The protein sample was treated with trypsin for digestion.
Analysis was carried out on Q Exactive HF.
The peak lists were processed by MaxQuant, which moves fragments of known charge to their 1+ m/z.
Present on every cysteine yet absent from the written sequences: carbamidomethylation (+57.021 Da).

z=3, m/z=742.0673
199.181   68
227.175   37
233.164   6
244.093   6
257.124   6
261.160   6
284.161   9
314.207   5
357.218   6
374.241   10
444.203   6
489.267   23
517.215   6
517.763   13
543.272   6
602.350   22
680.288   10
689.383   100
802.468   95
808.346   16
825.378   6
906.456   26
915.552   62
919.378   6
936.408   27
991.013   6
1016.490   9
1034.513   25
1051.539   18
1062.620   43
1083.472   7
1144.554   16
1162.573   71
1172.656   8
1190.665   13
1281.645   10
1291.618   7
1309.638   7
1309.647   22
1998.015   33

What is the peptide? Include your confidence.
LLSDKDAYQQFLLSLDQVK 99%

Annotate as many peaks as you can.
374.241 = y3+, 489.267 = y4+, 602.350 = y5+, 689.383 = y6+, 802.468 = y7+, 915.552 = y8+, 1062.620 = y9+, 1998.015 = y17+, 227.175 = b2+, 314.207 = b3+, 906.456 = b8+, 1034.513 = b9+, 517.763 = b9++, 1162.573 = b10+, 1309.638 = b11+, 1172.656 = y10-H2O+, 1144.554 = b10-H2O+, 199.181 = a2+, 1281.645 = a11+, 233.164 = internal FL-CO, 244.093 = internal DQ, 257.124 = internal QQ, 261.160 = internal FL

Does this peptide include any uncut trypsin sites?
1 missed: after K5.

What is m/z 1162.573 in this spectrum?
The m/z 1162.573 peak is b10+, meaning the first 10 residues (LLSDKDAYQQ), charge 1+.